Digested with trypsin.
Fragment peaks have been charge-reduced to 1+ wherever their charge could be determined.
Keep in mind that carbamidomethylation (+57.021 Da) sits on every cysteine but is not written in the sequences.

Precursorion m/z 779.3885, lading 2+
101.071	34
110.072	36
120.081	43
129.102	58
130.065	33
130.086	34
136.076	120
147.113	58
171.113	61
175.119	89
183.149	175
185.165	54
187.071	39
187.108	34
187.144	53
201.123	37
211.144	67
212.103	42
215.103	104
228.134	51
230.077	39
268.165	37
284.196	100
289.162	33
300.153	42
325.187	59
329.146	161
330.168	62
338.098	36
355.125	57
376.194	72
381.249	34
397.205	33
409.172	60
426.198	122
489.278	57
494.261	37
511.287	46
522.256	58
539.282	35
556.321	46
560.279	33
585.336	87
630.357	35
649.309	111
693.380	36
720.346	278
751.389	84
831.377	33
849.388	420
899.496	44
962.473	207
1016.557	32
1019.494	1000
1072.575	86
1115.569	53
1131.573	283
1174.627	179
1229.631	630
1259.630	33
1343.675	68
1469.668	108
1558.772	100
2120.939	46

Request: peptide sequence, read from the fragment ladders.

For precursor m/z 779.3885 and charge 2+: neutral mass 1556.762 Da.

We read the y series from the C-terminus, starting from water plus a proton (19.018):
y1 175.119: +156.101 = R
y2 289.162: +114.043 = N
y3 376.194: +87.032 = S
y4 489.278: +113.084 = L/I
y5 649.309: +160.031 = C(+57.02)
y6 720.346: +71.037 = A
y7 849.388: +129.042 = E
y8 962.473: +113.085 = L/I
y9 1019.494: +57.021 = G
y11 1229.631: +210.137 = a gap that fits L/I + P (order open)
y12 1343.675: +114.044 = N
From the last y ion up to MH+: 214.09 = a gap that fits D + V (order open)

The b ladder begins at 1.007 (a proton) and is read from the N-terminus:
b2 215.103: +214.096 = a gap that fits D + V (order open)
b3 329.146: +114.043 = N
b4 426.198: +97.052 = P
b5 539.282: +113.084 = L/I

Result: <214.096>NPLGLEACLSNR, incomplete where a mass is shown. L is written for L/I.

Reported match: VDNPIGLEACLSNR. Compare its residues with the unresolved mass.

214.096 = VD (calculated 214.095)
Whole peptide: calculated 1556.762 Da, measured 1556.762.

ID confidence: 99%
Marked peaks: 171.11 (internal IG), 175.12 (y1), 183.15 (internal PI-CO), 187.11 (a2), 201.12 (internal LS), 211.14 (internal PI), 212.10 (internal NP), 215.10 (b2), 230.08 (internal DN), 268.17 (internal PIG), 284.20 (internal IGL), 289.16 (y2), 300.15 (internal GLE), 325.19 (internal NPI), 329.15 (b3), 376.19 (y3), 381.25 (internal PIGL), 409.17 (b4-NH3), 426.20 (b4), 489.28 (y4), 511.29 (a5), 522.26 (b5-NH3), 539.28 (b5), 649.31 (y5), 720.35 (y6), 831.38 (y7-H2O), 849.39 (y7), 962.47 (y8), 1019.49 (y9), 1229.63 (y11), 1343.68 (y12)